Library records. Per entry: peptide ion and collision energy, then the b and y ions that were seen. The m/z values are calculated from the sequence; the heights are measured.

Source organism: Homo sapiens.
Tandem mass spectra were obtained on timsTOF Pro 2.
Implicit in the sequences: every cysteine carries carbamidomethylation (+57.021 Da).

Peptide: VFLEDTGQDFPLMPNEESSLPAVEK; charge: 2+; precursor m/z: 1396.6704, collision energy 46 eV
959.504,"999" "y9"
543.314,"984" "y5"
1299.643,"924" "y12"
1493.698,"745" "b13"
1152.521,"507" "b10"
743.430,"358" "y7"

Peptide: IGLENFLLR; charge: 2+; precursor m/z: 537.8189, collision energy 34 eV
288.203,"999" "y2"
548.355,"768" "y4"
401.287,"708" "y3"
961.547,"708" "y8"
791.441,"634" "y6"
662.398,"619" "y5"
284.197,"611" "b3"
904.525,"604" "y7"
674.351,"432" "b6"
413.239,"253" "b4"

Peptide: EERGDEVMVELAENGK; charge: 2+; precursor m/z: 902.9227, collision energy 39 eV
318.177,"999" "y3"
447.220,"944" "y4"
1287.589,"702" "b11"
631.341,"648" "y6"
1089.561,"604" "y10"
518.257,"516" "y5"
1333.630,"516" "y12"
760.384,"483" "y7"
815.353,"384" "b7"
946.393,"285" "b8"
1358.626,"285" "b12"
587.242,"263" "b5"

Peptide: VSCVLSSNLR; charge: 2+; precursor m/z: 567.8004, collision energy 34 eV
347.138,"999" "b3"
576.310,"677" "y5"
689.394,"624" "y6"
1035.525,"624" "y9"
489.278,"614" "y4"
788.462,"593" "y7"
948.493,"291" "y8"

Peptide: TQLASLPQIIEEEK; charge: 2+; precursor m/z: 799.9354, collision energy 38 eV
230.114,"999" "b2"
501.267,"656" "b5"
414.235,"580" "b4"
614.351,"568" "b6"
343.198,"475" "b3"
985.520,"450" "y8"
1256.673,"343" "y11"
1369.757,"300" "y12"
760.409,"256" "y6"
276.155,"194" "y2"
888.467,"181" "y7"
534.241,"156" "y4"
647.325,"131" "y5"
1185.636,"81" "y10"
1098.604,"62" "y9"

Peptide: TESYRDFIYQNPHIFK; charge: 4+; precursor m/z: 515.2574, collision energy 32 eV
544.324,"999" "y4"
294.181,"338" "y2"
407.265,"338" "y3"
641.377,"211" "y5"
752.321,"206" "b6"
755.420,"206" "y6"
1046.542,"164" "y8"
1012.473,"148" "b8"